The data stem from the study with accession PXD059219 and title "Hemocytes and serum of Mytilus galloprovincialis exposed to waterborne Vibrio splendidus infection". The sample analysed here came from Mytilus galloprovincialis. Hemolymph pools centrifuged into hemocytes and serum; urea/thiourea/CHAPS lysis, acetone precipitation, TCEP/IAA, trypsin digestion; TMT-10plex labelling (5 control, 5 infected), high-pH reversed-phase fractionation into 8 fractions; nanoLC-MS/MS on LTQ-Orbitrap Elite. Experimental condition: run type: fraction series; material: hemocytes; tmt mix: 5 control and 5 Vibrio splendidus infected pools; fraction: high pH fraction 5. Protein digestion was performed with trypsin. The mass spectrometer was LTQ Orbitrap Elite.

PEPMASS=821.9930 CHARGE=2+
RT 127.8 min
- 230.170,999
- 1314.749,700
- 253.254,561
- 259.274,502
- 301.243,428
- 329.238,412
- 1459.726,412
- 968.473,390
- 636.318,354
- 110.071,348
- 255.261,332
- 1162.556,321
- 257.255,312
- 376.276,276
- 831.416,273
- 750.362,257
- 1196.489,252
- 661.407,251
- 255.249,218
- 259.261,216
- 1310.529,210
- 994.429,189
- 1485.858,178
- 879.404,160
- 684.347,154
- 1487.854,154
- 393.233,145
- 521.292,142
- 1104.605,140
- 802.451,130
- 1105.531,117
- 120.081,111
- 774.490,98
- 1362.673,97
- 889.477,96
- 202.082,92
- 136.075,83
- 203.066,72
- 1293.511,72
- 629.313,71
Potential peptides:
1) [TMT6plex]-VPLSENIGLDK[TMT6plex] [confident]
Calculated monoisotopic mass: 1641.9707 Da | Bonds covered: 5 of 10 | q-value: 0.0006 | Species: Mytilus galloprovincialis
Interpreted peaks:
cleaved tag 230.170
a1 301.243
b1 329.238
y1 376.276
y4 661.407
y5 774.490
y8 1104.605
y10 1314.749